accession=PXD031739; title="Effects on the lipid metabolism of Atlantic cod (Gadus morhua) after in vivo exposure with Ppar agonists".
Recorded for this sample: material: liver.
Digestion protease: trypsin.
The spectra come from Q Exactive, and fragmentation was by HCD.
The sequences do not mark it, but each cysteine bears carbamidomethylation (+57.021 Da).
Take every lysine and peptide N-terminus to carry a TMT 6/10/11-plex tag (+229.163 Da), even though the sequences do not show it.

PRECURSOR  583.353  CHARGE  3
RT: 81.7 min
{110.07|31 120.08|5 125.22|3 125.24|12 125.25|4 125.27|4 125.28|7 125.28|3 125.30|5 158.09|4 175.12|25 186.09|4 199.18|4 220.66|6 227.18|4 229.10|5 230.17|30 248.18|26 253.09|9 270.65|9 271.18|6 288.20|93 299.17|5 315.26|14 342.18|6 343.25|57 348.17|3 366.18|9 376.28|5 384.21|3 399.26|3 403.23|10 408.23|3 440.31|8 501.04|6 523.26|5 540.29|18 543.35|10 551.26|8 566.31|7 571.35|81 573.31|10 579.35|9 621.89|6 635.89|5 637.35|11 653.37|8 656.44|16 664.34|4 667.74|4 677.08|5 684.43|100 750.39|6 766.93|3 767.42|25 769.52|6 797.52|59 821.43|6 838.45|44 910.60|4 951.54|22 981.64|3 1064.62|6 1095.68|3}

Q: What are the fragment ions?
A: 175.12 (y1 +R) | 288.20 (y2 +I) | 403.23 (y3 +D) | 540.29 (y4 +H) | 270.65 (y4²⁺) | 653.37 (y5 +L) | 767.42 (y6 +N) | 384.21 (y6²⁺) | 838.45 (y7 +A) | 951.54 (y8 +I) | 1064.62 (y9 +L) | 343.25 (b1 +L) | 440.31 (b2 +P) | 571.35 (b3 +M) | 684.43 (b4 +L) | 797.52 (b5 +L) | 910.60 (b6 +I) | 981.64 (b7 +A) | 1095.68 (b8 +N) | 158.09 (y1-NH3) | 271.18 (y2-NH3) | 523.26 (y4-NH3) | 750.39 (y6-NH3) | 821.43 (y7-NH3) | 315.26 (a1) | 543.35 (a3) | 656.44 (a4) | 769.52 (a5) | 186.09 (int. AN) | 199.18 (int. LL-CO) | 227.18 (int. LL) | 229.10 (int. PM) | 253.09 (int. HD) | 299.17 (int. IAN) | 342.18 (int. PML) | 366.18 (int. LHD) | 110.07 (Imm-H) | 230.17 (tag ion)

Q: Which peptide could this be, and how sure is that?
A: LPMLLIANLHDIR
Match confidence: 0.99

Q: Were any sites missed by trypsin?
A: The peptide contains none.